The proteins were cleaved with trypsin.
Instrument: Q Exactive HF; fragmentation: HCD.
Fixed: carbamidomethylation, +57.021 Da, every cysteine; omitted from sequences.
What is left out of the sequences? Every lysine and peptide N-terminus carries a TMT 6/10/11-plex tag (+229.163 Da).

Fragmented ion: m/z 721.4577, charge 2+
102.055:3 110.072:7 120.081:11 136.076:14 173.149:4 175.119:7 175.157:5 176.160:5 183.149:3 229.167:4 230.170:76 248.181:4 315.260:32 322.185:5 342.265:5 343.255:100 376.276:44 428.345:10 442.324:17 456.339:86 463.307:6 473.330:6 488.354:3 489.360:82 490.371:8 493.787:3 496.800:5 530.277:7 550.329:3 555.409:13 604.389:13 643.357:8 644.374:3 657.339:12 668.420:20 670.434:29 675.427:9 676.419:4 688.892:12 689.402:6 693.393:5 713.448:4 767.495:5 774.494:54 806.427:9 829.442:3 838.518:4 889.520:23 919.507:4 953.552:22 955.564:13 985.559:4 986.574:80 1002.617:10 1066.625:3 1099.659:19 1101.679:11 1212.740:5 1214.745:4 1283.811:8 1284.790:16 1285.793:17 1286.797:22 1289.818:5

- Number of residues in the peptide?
  Peptide length = 9 residues.

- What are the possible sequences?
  {"IIPDVADLK": 0.99}

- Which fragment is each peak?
  376.276 is y1; 489.360 is y2; 604.389 is y3; 675.427 is y4; 774.494 is y5; 889.520 is y6; 986.574 is y7; 493.787 is y7++; 1099.659 is y8; 550.329 is y8++; 343.255 is b1; 456.339 is b2; 668.420 is b4; 767.495 is b5; 838.518 is b6; 953.552 is b7; 315.260 is a1; 428.345 is a2; 230.170 is tag ion

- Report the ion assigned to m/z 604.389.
  The m/z 604.389 peak is y3, meaning the last 3 residues (DLK), charge 1+.